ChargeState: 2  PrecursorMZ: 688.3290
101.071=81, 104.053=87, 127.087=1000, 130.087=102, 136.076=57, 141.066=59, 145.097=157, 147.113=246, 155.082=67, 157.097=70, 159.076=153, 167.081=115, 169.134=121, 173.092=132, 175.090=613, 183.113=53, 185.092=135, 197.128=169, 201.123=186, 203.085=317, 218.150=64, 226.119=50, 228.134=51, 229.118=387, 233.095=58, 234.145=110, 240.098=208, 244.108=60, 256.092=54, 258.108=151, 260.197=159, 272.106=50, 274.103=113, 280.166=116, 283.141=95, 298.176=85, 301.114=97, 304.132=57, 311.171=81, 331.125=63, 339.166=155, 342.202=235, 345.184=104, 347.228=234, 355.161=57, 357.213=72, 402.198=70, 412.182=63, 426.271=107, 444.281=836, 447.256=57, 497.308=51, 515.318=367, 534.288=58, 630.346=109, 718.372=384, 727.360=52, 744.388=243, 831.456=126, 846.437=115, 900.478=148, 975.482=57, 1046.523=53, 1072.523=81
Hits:
* AMTGDGVNDAPSLK (confidence 0.99)
Modified residues: none | Elemental formula: C56H94N16O22S | Mass error: -1.1 ppm | Matched intensity: 44% | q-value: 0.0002 | Neutral mass: 1374.643 Da
Peak labels: 104.053 = M immonium, 130.087 = y1-NH3, 147.113 = y1, 175.090 = a2, 203.085 = b2, 256.092 = TGD-H2O internal, 260.197 = y2, 274.103 = TGD internal, 280.166 = PSL-H2O internal, 298.176 = PSL internal, 301.114 = NDA internal, 304.132 = b3, 331.125 = TGDG internal, 347.228 = y3, 426.271 = y4-H2O, 444.281 = y4, 497.308 = y5-H2O, 515.318 = y5, 630.346 = y6, 727.360 = y7-NH3, 744.388 = y7, 900.478 = y9, 1072.523 = y11

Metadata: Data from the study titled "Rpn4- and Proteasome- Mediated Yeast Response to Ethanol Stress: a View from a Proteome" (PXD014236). The material is from Saccharomyces cerevisiae. Experimental condition: medium: YPD. Digestion protease: trypsin. Which instrument? Q Exactive HF.